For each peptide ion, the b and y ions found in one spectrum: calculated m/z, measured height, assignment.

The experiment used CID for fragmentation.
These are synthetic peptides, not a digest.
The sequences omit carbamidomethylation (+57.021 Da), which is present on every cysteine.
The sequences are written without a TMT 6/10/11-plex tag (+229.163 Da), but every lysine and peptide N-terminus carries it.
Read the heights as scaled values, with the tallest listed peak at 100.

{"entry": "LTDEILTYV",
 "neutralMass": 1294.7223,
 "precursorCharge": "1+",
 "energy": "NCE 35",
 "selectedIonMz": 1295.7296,
 "peaks": {"444.302": [2, "b2"], "559.329": [44, "b3"], "688.371": [49, "b4"], "801.456": [72, "b5"], "914.540": [100, "b6"], "1015.587": [85, "b7"], "1178.651": [38, "b8"]}}

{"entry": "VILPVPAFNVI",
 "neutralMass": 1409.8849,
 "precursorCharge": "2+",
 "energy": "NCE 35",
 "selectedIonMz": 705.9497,
 "peaks": {"442.323": [25, "b2"], "492.282": [5, "y4"], "555.407": [20, "b3"], "660.372": [75, "y6"], "751.528": [100, "b5"], "856.493": [10, "y8"], "919.618": [10, "b7"], "969.577": [25, "y9"], "1066.686": [15, "b8"]}}

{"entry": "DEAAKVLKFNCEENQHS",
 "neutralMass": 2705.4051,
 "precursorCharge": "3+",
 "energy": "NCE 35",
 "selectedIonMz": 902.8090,
 "peaks": {"345.197": [22, "b1"], "474.240": [11, "b2"], "485.210": [6, "y4"], "487.290": [11, "b5(2+)"], "536.824": [14, "b6(2+)"], "545.277": [8, "b3"], "593.366": [8, "b7(2+)"], "614.253": [6, "y5"], "616.314": [6, "b4"], "743.295": [17, "y6"], "761.351": [8, "y10(2+)"], "771.995": [25, "b8(2+)"], "817.893": [11, "y11(2+)"], "845.529": [44, "b9(2+)"], "973.572": [11, "b5"], "982.566": [6, "b11(2+)"], "1017.369": [8, "y8"], "1046.057": [6, "y13(2+)"], "1047.087": [22, "b12(2+)"], "1072.640": [11, "b6"], "1081.575": [8, "y14(2+)"], "1111.608": [50, "b13(2+)"], "1117.094": [6, "y15(2+)"], "1164.438": [11, "y9"], "1168.630": [61, "b14(2+)"], "1181.615": [28, "y16(2+)"], "1185.724": [8, "b7"], "1232.659": [100, "b15(2+)"]}}

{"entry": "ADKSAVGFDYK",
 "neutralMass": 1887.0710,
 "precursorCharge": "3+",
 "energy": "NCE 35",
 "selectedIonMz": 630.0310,
 "peaks": {"301.207": [2, "b1"], "376.276": [9, "y1"], "387.250": [3, "b3(2+)"], "416.234": [25, "b2"], "429.732": [7, "y5(2+)"], "430.766": [4, "b4(2+)"], "466.284": [22, "b5(2+)"], "515.818": [44, "b6(2+)"], "539.339": [56, "y2"], "544.329": [23, "b7(2+)"], "617.863": [12, "b8(2+)"], "654.366": [11, "y3"], "675.377": [100, "b9(2+)"], "736.929": [39, "y9(2+)"], "756.909": [5, "b10(2+)"], "773.492": [2, "b3"], "794.443": [6, "y10(2+)"], "801.434": [5, "y4"], "858.456": [39, "y5"], "860.524": [6, "b4"], "931.561": [2, "b5"], "957.524": [7, "y6"], "1028.561": [2, "y7"], "1030.630": [2, "b6"], "1115.593": [2, "y8"], "1349.747": [2, "b9"]}}

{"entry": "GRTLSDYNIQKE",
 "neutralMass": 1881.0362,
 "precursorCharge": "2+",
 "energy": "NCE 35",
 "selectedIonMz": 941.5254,
 "peaks": {"443.293": [3, "b2"], "505.318": [8, "y2"], "633.377": [7, "y3"], "657.424": [1, "b4"], "689.370": [2, "b10(2+)"], "744.457": [3, "b5"], "746.461": [6, "y4"], "798.433": [2, "y11(2+)"], "859.484": [100, "b6"], "860.504": [26, "y5"], "867.999": [26, "b11(2+)"], "1022.547": [9, "b7"], "1023.567": [95, "y6"], "1136.590": [5, "b8"], "1138.594": [4, "y7"], "1225.626": [4, "y8"], "1249.674": [5, "b9"], "1338.710": [3, "y9"], "1377.732": [9, "b10"], "1439.758": [5, "y10"]}}

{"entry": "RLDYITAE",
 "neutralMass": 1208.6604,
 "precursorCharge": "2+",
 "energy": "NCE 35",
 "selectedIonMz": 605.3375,
 "peaks": {"219.098": [6, "y2"], "320.145": [10, "y3"], "386.271": [7, "b1"], "389.226": [27, "b4(2+)"], "433.229": [3, "y4"], "445.768": [30, "b5(2+)"], "496.292": [65, "b6(2+)"], "499.355": [4, "b2"], "531.811": [65, "b7(2+)"], "596.293": [100, "y5"], "614.382": [44, "b3"], "711.320": [1, "y6"], "777.446": [14, "b4"], "890.530": [25, "b5"], "991.577": [10, "b6"], "1062.615": [5, "b7"]}}

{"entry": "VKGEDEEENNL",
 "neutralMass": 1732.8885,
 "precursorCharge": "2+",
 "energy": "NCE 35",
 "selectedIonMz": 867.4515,
 "peaks": {"329.239": [1, "b1"], "494.297": [28, "b5(2+)"], "558.819": [9, "b6(2+)"], "623.340": [13, "b7(2+)"], "686.497": [4, "b2"], "687.861": [24, "b8(2+)"], "744.883": [40, "b9(2+)"], "747.316": [1, "y6"], "801.904": [100, "b10(2+)"], "872.561": [2, "b4"], "987.588": [14, "b5"], "1116.630": [3, "b6"], "1245.673": [4, "b7"], "1374.715": [3, "b8"], "1405.664": [2, "y10"], "1488.758": [2, "b9"]}}

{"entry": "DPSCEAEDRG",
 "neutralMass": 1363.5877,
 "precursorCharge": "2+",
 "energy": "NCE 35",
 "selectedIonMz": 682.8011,
 "peaks": {"232.140": [12, "y2"], "274.127": [1, "y5(2+)"], "345.197": [59, "b1"], "347.167": [16, "y3"], "442.250": [1, "b2"], "476.210": [2, "y4"], "510.706": [3, "y9(2+)"], "529.282": [3, "b3"], "547.247": [19, "y5"], "645.285": [17, "b9(2+)"], "689.313": [3, "b4"], "818.355": [21, "b5"], "836.320": [3, "y7"], "889.392": [11, "b6"], "923.352": [2, "y8"], "1018.435": [25, "b7"], "1020.405": [100, "y9"], "1133.462": [24, "b8"]}}

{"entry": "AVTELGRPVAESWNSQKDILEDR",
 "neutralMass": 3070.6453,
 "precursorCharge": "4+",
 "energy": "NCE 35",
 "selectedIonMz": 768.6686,
 "peaks": {"290.146": [8, "y2"], "301.207": [3, "b1"], "400.276": [4, "b2"], "478.790": [22, "b7(2+)"], "482.930": [1, "y10(3+)"], "501.323": [3, "b3"], "532.273": [2, "y4"], "559.324": [2, "y7(2+)"], "576.851": [2, "b9(2+)"], "612.369": [4, "b10(2+)"], "630.366": [20, "b4"], "645.357": [22, "y5"], "666.870": [3, "y9(2+)"], "676.890": [8, "b11(2+)"], "706.034": [2, "y16(3+)"], "720.406": [6, "b12(2+)"], "723.891": [3, "y10(2+)"], "743.450": [5, "b5"], "758.068": [3, "y17(3+)"], "760.384": [2, "y6"], "777.075": [3, "y18(3+)"], "800.472": [4, "b6"], "809.773": [79, "b18(3+)"], "813.446": [3, "b13(2+)"], "814.769": [33, "y19(3+)"], "816.931": [2, "y11(2+)"], "847.467": [10, "b19(3+)"], "860.447": [11, "y12(2+)"], "870.468": [4, "b14(2+)"], "885.162": [10, "b20(3+)"], "891.466": [3, "y21(3+)"], "913.984": [3, "b15(2+)"], "924.968": [6, "y13(2+)"], "928.176": [36, "b21(3+)"], "956.573": [2, "b7"], "960.487": [15, "y14(2+)"], "966.518": [100, "b22(3+)"], "978.013": [2, "b16(2+)"], "1010.021": [2, "y15(2+)"], "1058.547": [41, "y16(2+)"], "1136.598": [3, "y17(2+)"]}}

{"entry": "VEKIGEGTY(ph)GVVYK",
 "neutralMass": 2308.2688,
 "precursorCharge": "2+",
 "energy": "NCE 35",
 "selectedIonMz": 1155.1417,
 "peaks": {"376.276": [10, "y1"], "458.281": [4, "b2"], "539.339": [17, "y2"], "638.407": [9, "y3"], "758.397": [1, "b9(2+)"], "794.497": [6, "y5"], "815.539": [19, "b3"], "836.442": [3, "b11(2+)"], "885.976": [6, "b12(2+)"], "926.505": [10, "y12(2+)"], "928.623": [27, "b4"], "967.507": [5, "b13(2+)"], "985.645": [11, "b5"], "1037.527": [5, "y6"], "1114.687": [100, "b6"], "1138.575": [9, "y7"], "1171.709": [4, "b7"], "1195.596": [24, "y8"], "1272.756": [2, "b8"], "1324.639": [1, "y9"], "1381.660": [18, "y10"], "1494.744": [9, "y11"], "1515.786": [2, "b9"], "1572.807": [1, "b10"], "1671.876": [4, "b11"], "1770.944": [8, "b12"], "1852.002": [2, "y12"], "1934.008": [4, "b13"]}}

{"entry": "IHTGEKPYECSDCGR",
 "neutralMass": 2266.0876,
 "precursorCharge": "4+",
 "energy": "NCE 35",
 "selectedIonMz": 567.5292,
 "peaks": {"175.119": [1, "y1"], "232.140": [3, "y2"], "240.660": [6, "b2(2+)"], "291.184": [7, "b3(2+)"], "297.619": [4, "y5(2+)"], "319.695": [4, "b4(2+)"], "343.254": [11, "b1"], "375.566": [62, "b6(3+)"], "377.634": [13, "y6(2+)"], "384.216": [14, "b5(2+)"], "392.171": [42, "y3"], "407.917": [10, "b7(3+)"], "442.155": [2, "y7(2+)"], "462.271": [28, "b8(3+)"], "480.313": [33, "b2"], "500.897": [5, "y10(3+)"], "505.285": [78, "b9(3+)"], "507.198": [21, "y4"], "523.687": [4, "y8(2+)"], "543.911": [12, "y11(3+)"], "558.629": [100, "b10(3+)"], "562.845": [12, "b6(2+)"], "572.213": [13, "y9(2+)"], "581.361": [7, "b3"], "587.640": [3, "b11(3+)"], "594.230": [40, "y5"], "596.601": [26, "y13(3+)"], "611.371": [2, "b7(2+)"], "625.982": [29, "b12(3+)"], "638.382": [2, "b4"], "642.287": [1, "y14(3+)"], "679.325": [4, "b13(3+)"], "692.903": [16, "b8(2+)"], "698.333": [7, "b14(3+)"], "750.842": [21, "y10(2+)"], "754.261": [51, "y6"], "757.424": [16, "b9(2+)"], "767.425": [8, "b5"], "815.364": [10, "y11(2+)"], "837.440": [2, "b10(2+)"], "843.874": [26, "y12(2+)"], "883.303": [25, "y7"], "894.398": [7, "y13(2+)"], "1046.367": [7, "y8"], "1046.995": [4, "b14(2+)"], "1143.419": [15, "y9"]}}